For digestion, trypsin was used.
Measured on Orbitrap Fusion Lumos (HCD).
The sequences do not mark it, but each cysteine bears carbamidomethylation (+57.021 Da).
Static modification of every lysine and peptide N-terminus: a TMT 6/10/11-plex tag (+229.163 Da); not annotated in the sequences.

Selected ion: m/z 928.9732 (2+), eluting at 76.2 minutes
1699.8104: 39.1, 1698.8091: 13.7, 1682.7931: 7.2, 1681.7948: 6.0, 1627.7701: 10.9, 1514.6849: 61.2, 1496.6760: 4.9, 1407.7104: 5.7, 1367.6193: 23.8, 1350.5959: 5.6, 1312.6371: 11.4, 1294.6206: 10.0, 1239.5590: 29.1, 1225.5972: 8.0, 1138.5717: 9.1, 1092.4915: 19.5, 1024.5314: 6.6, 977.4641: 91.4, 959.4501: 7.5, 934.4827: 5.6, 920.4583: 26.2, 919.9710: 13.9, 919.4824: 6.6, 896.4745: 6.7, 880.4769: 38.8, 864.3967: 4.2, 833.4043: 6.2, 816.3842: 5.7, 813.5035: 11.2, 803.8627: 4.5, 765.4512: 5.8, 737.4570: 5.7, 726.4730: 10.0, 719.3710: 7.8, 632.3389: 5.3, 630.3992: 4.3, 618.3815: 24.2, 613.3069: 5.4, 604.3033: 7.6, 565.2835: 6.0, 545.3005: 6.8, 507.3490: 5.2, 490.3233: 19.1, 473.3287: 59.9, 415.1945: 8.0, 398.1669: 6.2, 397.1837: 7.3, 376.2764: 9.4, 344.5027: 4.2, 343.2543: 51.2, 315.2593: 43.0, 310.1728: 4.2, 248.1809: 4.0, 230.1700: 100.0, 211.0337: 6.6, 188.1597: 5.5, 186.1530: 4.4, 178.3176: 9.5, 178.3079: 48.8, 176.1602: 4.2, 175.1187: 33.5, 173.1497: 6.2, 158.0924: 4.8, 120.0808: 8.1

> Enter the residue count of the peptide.
Residues: 14.

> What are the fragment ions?
175.1187 y1 +R; 545.3005 y4 +IQE; 632.3389 y5 +S; 719.3710 y6 +S; 833.4043 y7 +N; 977.4641 y9 +GS; 1092.4915 y10 +N[Deamidated]; 1239.5590 y11 +F; 1367.6193 y12 +Q; 1514.6849 y13 +F; 343.2543 b1 +I; 490.3233 b2 +F; 618.3815 b3 +Q; 765.4512 b4 +F; 880.4769 b5 +N[Deamidated]; 1024.5314 b7 +GS; 1138.5717 b8 +N; 1225.5972 b9 +S; 1312.6371 b10 +S; 158.0924 y1-NH3; 415.1945 y3-NH3; 816.3842 y7-NH3; 959.4501 y9-H2O; 1350.5959 y12-NH3; 1496.6760 y13-H2O; 919.4824 b6-H2O; 1294.6206 b10-H2O; 1407.7104 b11-H2O; 315.2593 a1; 737.4570 a4; 919.9710 prec-H2O^2; 120.0808 Imm-F; 230.1700 cleaved tag

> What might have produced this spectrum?
IFQFN[Deamidated]GSNSSIQER (high)